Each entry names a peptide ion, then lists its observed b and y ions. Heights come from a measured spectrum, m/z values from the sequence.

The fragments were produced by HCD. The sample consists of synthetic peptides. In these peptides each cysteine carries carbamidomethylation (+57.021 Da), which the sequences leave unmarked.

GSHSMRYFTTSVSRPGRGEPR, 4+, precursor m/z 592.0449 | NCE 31
145.06	2	b2+
175.12	13	y1+
272.17	89	y2+
282.12	9	b3+
384.71	5	y7++
433.57	6	y12+++
458.24	3	y4+
467.25	4	y13+++
483.72	4	b8++
506.28	4	y9++
516.27	4	y14+++
534.24	6	b9++
555.81	3	y10++
570.63	3	y15+++
599.33	12	y11++
622.66	4	y16+++
636.65	4	b17+++
649.85	15	y12++
666.34	14	y17+++
695.35	46	y18+++
698.67	100	b19+++
700.37	13	y13++
741.04	10	y19+++

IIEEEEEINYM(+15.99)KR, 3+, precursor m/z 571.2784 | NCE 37
175.12	57	y1+
227.18	48	b2+
303.21	25	y2+
307.16	2	y4++
356.22	4	b3+
364.18	9	y5++
420.72	13	y6++
450.25	23	y3+
485.24	10	y7++
549.77	15	y8++
613.31	37	y4+
614.29	22	y9++
614.30	22	b5+
678.81	14	y10++
727.36	100	y5+
743.33	17	y11++
799.87	5	y12++
840.44	50	y6+
969.48	36	y7+
1098.52	23	y8+
1099.52	11	b9+
1227.57	14	y9+
1356.61	5	y10+
1485.65	2	y11+

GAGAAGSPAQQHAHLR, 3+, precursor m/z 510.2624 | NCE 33
129.07	26	b2+
175.12	11	y1+
186.09	38	b3+
257.12	21	b4+
288.20	6	y2+
317.18	2	y5++
328.16	7	b5+
425.26	13	y3+
445.24	3	y7++
480.76	6	y8++
496.30	15	y4+
529.29	100	y9++
572.80	17	y10++
601.31	59	y11++
633.36	18	y5+
636.83	66	y12++
640.30	2	b9+
672.35	7	y13++
700.86	19	y14++
761.42	16	y6+
889.48	9	y7+
960.51	5	y8+
1057.56	12	y9+

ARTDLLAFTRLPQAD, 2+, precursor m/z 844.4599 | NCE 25
228.15	7	b2+
430.19	31	y4+
444.22	93	b4+
543.28	10	y5+
557.30	8	b5+
573.32	15	b10++
629.87	30	b11++
741.43	8	b7+
742.42	14	b13++
777.94	100	b14++
800.43	13	y7+
947.49	11	y8+
1018.53	12	y9+
1131.62	12	y10+
1244.70	55	y11+
1460.77	9	y13+

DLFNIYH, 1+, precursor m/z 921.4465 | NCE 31
156.08	41	y1+
229.12	16	b2+
319.14	100	y2+
376.19	25	b3+
432.22	18	y3+
490.23	82	b4+
546.27	16	y4+
603.31	64	b5+
693.34	13	y5+
766.38	14	b6+
806.42	9	y6+

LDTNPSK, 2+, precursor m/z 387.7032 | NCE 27
147.11	9	y1+
229.12	23	b2+
234.14	7	y2+
330.17	1	b3+
331.20	74	y3+
444.21	1	b4+
445.24	10	y4+
546.29	63	y5+
661.32	100	y6+

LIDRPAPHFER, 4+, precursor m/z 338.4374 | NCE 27
175.12	10	y1+
226.12	1	y3++
227.18	1	b2+
229.12	1	y5+++
249.66	1	b4++
294.65	4	y4++
304.16	7	y2+
337.18	19	y8+++
343.17	12	y5++
375.52	39	y9+++
378.69	1	y6++
413.22	100	y10+++
427.22	5	y7++
451.23	50	y3+
505.27	5	y8++
562.78	18	y9++
588.29	21	y4+
666.39	1	b6+
685.34	6	y5+
756.38	1	y6+
853.43	2	y7+

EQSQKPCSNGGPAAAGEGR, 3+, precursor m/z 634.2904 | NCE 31
232.14	19	y2+
258.11	16	b2+
364.69	92	y8++
418.20	62	y4+
473.20	7	b4+
473.21	7	b8++
489.24	96	y5+
560.28	100	y6+
631.32	59	y7+
650.79	25	y14++
714.84	34	y15++
728.37	90	y8+
770.84	7	b16++
785.39	22	y9+
822.38	86	y17++
842.41	31	y10+
956.45	9	y11+
1300.57	34	y14+